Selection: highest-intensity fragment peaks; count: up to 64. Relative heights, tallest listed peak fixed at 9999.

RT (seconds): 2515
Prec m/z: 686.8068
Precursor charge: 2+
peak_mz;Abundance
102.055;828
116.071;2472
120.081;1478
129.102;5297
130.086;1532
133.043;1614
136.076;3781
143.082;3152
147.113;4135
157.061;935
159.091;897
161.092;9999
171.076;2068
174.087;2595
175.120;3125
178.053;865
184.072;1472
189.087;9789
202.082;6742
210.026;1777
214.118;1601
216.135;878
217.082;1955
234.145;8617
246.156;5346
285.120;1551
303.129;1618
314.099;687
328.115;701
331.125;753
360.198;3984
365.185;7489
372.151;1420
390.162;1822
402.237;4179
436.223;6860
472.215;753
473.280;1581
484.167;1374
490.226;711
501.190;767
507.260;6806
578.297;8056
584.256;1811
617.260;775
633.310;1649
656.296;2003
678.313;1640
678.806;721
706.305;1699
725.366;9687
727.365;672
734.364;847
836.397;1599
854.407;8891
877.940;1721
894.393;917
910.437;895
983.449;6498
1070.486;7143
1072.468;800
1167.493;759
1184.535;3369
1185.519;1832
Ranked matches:
* TSNSEEFAAAMSK - 99%
Mods: none
Calculated monoisotopic mass: 1371.5976 Da
Matched intensity: 73%
Bond coverage: 11 of 12
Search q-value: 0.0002
From protein: Vitellogenin domain-containing protein (APOB, A0ABI7X5H2)
Protein's organism: Felis catus
Measured neutral mass: 1371.599 Da
Annotation: 102.06 is Imm-E, 120.08 is Imm-F, 129.10 is y1-H2O, 130.09 is y1-NH3, 143.08 is int(AA), 147.11 is y1, 161.09 is a2, 171.08 is b2-H2O, 174.09 is int(SN-CO), 184.07 is int(SN-H2O), 189.09 is b2, 202.08 is int(SN), 214.12 is int(AAA), 216.14 is y2-H2O, 217.08 is int(SE), 234.15 is y2, 285.12 is b3-H2O, 303.13 is b3, 331.13 is int(NSE), 365.19 is y3, 372.15 is b4-H2O, 390.16 is b4, 436.22 is y4, 501.19 is b5-H2O, 507.26 is y5, 578.30 is y6, 584.26 is y11-NH3++, 725.37 is y7, 836.40 is y8-H2O, 854.41 is y8, 983.45 is y9, 1070.49 is y10, 1167.49 is y11-NH3, 1184.54 is y11

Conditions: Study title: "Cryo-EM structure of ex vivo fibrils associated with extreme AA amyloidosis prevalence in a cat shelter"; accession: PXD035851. Organism(s): Felis catus. Conditions of this sample: strain: domestic short hair; material: kidney; health: AA amyloidosis with renal failure; setting: animal shelter. Proteolysis was carried out with trypsin. How were the spectra acquired? On Q Exactive, using HCD.